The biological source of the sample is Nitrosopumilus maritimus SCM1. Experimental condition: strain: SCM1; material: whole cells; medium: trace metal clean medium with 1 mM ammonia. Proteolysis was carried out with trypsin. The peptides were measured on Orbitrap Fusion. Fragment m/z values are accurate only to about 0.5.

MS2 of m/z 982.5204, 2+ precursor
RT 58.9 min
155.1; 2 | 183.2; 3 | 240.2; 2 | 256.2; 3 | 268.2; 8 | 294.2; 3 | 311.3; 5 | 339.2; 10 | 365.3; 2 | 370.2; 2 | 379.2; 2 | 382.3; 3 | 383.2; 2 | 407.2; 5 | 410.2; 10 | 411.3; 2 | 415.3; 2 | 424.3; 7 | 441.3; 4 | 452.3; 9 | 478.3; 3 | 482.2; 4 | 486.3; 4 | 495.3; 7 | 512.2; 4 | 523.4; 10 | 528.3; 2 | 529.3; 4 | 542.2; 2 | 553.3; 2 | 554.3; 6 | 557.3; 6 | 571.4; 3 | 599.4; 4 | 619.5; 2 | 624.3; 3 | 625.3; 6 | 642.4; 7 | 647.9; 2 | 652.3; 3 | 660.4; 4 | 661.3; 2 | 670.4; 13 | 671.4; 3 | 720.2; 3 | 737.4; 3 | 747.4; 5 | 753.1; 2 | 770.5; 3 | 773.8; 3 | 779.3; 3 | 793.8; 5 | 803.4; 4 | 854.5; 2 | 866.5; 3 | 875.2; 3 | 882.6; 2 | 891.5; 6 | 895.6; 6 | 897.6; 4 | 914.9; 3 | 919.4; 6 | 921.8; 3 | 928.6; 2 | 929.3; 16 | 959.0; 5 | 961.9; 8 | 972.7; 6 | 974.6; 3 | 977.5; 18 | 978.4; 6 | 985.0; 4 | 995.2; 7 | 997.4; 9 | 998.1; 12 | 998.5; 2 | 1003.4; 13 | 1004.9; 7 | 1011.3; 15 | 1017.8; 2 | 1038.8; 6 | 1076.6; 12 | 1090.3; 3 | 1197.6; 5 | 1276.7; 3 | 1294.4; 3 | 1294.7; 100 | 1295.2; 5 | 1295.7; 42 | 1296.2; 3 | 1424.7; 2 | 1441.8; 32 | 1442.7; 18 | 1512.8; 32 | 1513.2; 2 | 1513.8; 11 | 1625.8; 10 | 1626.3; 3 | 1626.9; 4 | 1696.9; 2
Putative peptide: GPLALAFPSLMELATYNR 0.99
Modified residues: none
Elemental formula: C90H142N22O25S
Mass error: +1.3 ppm
Share of listed intensity explained: 46%
Source protein: Homoserine dehydrogenase (Nmar_0696, A9A4A3)
Measured neutral mass: 1963.026 Da
Stretches of unproven order: G1-P2, T15-R18
Annotation: [(1294.7, "y11"), (1441.8, "y12"), (1512.8, "y13"), (1442.7, "y12+i"), (670.4, "b7"), (339.2, "b4"), (1625.8, "y14"), (523.4, "b6"), (452.3, "b5 or y3"), (997.4, "y8"), (268.2, "b3"), (495.3, "a6"), (642.4, "a7"), (424.3, "a5"), (1197.6, "y10"), (311.3, "a4"), (599.4, "y10(2+)"), (737.4, "y6"), (671.4, "b7+i"), (1276.7, "y11-H2O"), (624.3, "y5"), (866.5, "y7"), (1424.7, "y12-NH3"), (553.3, "y4"), (1696.9, "y15"), (240.2, "a3"), (647.9, "y11(2+)"), (155.1, "b2"), (854.5, "b9")]